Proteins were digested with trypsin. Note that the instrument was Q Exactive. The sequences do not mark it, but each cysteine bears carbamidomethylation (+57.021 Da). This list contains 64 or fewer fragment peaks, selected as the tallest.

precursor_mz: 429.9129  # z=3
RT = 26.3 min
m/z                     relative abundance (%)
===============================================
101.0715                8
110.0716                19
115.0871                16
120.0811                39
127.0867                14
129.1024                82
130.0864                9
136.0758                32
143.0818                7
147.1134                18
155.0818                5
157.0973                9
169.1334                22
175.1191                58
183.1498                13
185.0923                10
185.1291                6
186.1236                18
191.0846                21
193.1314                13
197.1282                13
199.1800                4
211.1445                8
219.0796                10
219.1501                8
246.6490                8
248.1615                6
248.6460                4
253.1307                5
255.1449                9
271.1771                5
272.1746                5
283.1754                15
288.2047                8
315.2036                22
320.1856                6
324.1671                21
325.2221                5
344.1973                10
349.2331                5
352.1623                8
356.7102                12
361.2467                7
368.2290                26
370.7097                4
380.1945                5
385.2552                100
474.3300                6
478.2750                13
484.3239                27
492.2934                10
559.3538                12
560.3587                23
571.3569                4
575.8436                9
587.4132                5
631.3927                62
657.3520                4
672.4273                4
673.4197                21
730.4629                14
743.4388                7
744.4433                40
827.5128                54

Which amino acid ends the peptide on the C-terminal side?
It is arginine (R).

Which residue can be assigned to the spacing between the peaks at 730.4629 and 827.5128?
Delta = 97.0499; match: proline (P) (residue mass 97.0528).

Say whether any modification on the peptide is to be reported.
Yes, it carries oxidation on M1.

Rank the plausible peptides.
M[Oxidation]AGGKPVFVPLR (almost certain, 99%)

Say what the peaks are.
120.0811 → imm(F)
155.0818 → b2-64
169.1334 → int. PV-28
175.1191 → y1
183.1498 → int. PL-28
186.1236 → int. GK
191.0846 → a2
193.1314 → y3^2
197.1282 → int. PV
211.1445 → int. PL
219.0796 → b2
271.1771 → y2-17
283.1754 → int. GKP
288.2047 → y2
325.2221 → int. KPV
344.1973 → int. PVF
368.2290 → y3-17
385.2552 → y3
484.3239 → y4
631.3927 → y5
730.4629 → y6
827.5128 → y7

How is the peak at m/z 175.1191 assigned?
The peak at m/z 175.1191 is the ion y1, which here means the last residue (R), charge 1+.

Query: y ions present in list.
y1, y2, y3, y4, y5, y6 and y7.

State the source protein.
40S ribosomal protein S8 (M513_07452, A0A085M3F9), residues 859 to 870 (other genes whose proteins hold it: 1).

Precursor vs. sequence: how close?
The theoretical value, m/z 429.9129, yields a relative error of 0.0 ppm.